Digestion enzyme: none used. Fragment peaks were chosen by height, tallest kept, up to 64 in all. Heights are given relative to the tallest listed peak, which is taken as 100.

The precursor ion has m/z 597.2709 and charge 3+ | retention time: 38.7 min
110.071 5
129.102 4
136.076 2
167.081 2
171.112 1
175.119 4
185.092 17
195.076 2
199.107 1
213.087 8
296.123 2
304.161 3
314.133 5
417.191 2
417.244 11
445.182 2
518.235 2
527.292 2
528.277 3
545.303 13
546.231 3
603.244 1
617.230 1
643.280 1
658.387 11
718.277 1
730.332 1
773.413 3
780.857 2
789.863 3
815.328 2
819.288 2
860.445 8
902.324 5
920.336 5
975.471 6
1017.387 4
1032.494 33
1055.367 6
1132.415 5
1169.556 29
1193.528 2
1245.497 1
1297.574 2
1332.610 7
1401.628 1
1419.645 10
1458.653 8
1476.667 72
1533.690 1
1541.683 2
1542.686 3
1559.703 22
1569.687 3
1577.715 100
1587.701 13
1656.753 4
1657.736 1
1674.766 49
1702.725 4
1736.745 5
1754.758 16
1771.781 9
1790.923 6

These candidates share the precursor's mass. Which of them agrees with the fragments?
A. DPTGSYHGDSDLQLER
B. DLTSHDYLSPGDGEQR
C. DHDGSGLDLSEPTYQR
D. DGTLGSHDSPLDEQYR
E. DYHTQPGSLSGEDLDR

A, namely DPTGSYHGDSDLQLER.

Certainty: near certain
Annotation:
110.07 → immonium H
136.08 → immonium Y
171.11 → internal-PT-CO
175.12 → y1
185.09 → a2
195.08 → b2-H2O
199.11 → internal-PT
213.09 → b2
296.12 → b3-H2O
304.16 → y2
314.13 → b3
417.24 → y3
445.18 → internal-GSYH
527.29 → y4-H2O
528.28 → y4-NH3
545.30 → y4
603.24 → b6-H2O
643.28 → internal-PTGSYH
658.39 → y5
773.41 → y6
815.33 → b8
860.45 → y7
975.47 → y8
1017.39 → b10
1032.49 → y9
1132.42 → b11
1169.56 → y10
1245.50 → b12
1332.61 → y11
1401.63 → y12-H2O
1419.65 → y12
1458.65 → y13-H2O
1476.67 → y13
1559.70 → y14-H2O
1577.72 → y14
1656.75 → y15-H2O
1657.74 → y15-NH3
1674.77 → y15